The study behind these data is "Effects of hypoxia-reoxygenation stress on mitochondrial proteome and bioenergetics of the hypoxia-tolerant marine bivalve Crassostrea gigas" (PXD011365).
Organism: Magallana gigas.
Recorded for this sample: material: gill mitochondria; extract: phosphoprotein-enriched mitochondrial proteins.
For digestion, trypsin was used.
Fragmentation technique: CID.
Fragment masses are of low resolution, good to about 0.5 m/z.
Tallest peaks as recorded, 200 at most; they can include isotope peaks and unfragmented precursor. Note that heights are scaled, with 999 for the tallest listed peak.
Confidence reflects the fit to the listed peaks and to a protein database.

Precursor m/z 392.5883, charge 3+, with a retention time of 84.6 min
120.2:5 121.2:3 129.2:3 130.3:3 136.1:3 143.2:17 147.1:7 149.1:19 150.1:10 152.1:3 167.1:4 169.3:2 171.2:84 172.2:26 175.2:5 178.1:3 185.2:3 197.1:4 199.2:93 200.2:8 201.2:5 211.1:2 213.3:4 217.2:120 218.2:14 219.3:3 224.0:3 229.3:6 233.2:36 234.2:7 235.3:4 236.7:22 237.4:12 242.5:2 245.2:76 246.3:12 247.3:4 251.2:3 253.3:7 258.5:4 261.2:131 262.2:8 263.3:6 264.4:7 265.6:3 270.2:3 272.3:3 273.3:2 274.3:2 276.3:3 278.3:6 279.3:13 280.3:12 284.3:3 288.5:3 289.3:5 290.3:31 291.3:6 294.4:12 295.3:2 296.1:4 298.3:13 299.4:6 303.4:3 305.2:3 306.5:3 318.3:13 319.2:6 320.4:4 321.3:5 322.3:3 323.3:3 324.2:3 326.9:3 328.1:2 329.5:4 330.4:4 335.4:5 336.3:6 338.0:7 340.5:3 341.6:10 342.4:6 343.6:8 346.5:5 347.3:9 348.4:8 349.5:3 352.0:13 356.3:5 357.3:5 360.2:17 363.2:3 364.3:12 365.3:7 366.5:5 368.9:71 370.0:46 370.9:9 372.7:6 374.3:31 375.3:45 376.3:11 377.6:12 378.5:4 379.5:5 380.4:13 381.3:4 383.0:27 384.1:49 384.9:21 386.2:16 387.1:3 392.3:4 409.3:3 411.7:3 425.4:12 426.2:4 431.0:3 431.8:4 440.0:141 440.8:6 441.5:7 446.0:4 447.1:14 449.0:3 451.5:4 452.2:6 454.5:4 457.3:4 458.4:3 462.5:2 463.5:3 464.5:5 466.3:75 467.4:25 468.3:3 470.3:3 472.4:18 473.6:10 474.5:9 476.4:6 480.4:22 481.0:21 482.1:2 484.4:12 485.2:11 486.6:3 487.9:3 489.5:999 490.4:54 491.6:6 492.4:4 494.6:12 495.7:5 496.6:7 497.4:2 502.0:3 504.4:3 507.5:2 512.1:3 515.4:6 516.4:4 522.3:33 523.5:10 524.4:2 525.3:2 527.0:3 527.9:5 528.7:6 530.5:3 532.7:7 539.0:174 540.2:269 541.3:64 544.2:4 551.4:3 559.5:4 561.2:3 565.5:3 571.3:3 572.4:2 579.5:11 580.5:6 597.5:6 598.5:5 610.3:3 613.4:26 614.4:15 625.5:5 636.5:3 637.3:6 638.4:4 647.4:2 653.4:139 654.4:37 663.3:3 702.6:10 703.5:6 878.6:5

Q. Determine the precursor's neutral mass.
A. 1174.743 Da, where the mass equals 3 times (m/z − 1.00728).

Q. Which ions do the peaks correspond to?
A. y7^3 261.2 | y8^2 +P 440.0 | y9^2 +V 489.5 | y10^2 +V 539.0 | b2 +VV 199.2 | y9-H2O^2 480.4 | a2 171.2

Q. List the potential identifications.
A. VVVPALLSLHK
ID confidence: 99%

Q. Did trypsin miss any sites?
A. Count: 0.

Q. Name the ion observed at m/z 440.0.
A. The m/z 440.0 peak is y8^2, meaning the last 8 residues (PALLSLHK), charge 2+.

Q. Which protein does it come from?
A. Membrane-associated protein Hem (A0A8W8N5M6), residues 236 to 246 (shared; other genes: 7).